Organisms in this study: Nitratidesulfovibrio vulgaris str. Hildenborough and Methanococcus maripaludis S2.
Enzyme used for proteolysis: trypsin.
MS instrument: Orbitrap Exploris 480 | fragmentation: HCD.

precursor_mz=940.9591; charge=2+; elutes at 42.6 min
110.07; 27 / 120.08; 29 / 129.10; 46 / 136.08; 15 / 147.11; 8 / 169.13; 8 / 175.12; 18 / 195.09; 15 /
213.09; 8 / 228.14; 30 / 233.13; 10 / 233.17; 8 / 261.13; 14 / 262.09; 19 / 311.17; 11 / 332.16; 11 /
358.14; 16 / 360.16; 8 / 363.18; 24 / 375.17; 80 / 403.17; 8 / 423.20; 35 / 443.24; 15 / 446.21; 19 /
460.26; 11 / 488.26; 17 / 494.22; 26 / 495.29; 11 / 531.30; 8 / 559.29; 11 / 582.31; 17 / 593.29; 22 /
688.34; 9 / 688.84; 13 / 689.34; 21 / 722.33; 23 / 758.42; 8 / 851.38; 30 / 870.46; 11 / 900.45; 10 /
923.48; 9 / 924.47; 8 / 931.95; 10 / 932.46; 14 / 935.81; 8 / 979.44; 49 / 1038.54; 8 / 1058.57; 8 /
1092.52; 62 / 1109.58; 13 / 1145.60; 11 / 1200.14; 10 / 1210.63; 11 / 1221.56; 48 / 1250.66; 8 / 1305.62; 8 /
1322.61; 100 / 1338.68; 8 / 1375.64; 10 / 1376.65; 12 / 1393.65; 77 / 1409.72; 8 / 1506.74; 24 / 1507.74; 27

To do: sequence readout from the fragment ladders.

Taking the precursor at m/z 940.9591 with its charge of 2+, we get a neutral mass of 1879.904 Da.

The y series goes from the C-terminus, and its starting value is water plus a proton (19.018):
y1 175.12: +156.10 = R
y3 363.18: +188.06 = a gap (could be G + M, or S + T, in either order)
y4 494.22: +131.04 = M
y5 593.29: +99.07 = V
y6 722.33: +129.04 = E
y7 851.38: +129.05 = E
y8 979.44: +128.06 = Q
y9 1092.52: +113.08 = L/I
y10 1221.56: +129.04 = E
y11 1322.61: +101.05 = T
y12 1393.65: +71.04 = A
y13 1506.74: +113.09 = L/I
Last y ion to MH+: 374.17 = a stretch of undetermined residues

b-ion ladder, read starting at the N-terminus, from a single proton (1.007):
b2 228.14: +227.13 = a gap (could be A + R, or L/I + N, or Q + V, in either order)
b3 375.17: +147.03 = M(+15.99)
b4 488.26: +113.09 = L/I
b5 559.29: +71.03 = A

Together the steps give (227.13 Da)M[+15.9949]LATELQEEVM(188.06 Da)R, with each open stretch written as its mass. Any L could be I.

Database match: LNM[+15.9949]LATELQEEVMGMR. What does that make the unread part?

227.13 = LN (calculated 227.127)
188.06 = GM (calculated 188.062)
Calculated mass 1879.884 Da; observed 1879.904 Da.

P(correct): 90%
What each peak is:
| m/z | ion |
|---|---|
| 175.12 | y1 |
| 228.14 | b2 |
| 233.13 | internal M[+15.9949]L-CO |
| 261.13 | internal M[+15.9949]L |
| 262.09 | internal NM[+15.9949] |
| 311.17 | b3-CH4SO |
| 332.16 | internal M[+15.9949]LA |
| 358.14 | b3-NH3 |
| 360.16 | internal EVM |
| 363.18 | y3 |
| 375.17 | b3 |
| 446.21 | internal NM[+15.9949]LA |
| 460.26 | a4 |
| 488.26 | b4 |
| 494.22 | y4 |
| 495.29 | b5-CH4SO |
| 531.30 | a5 |
| 559.29 | b5 |
| 593.29 | y5 |
| 722.33 | y6 |
| 851.38 | y7 |
| 931.95 | p-H2O++ |
| 932.46 | p-H2O++ isotope |
| 979.44 | y8 |
| 1092.52 | y9 |
| 1221.56 | y10 |
| 1322.61 | y11 |
| 1375.64 | y12-H2O |
| 1376.65 | y12-H2O isotope |
| 1393.65 | y12 |
| 1506.74 | y13 |
| 1507.74 | y13 isotope |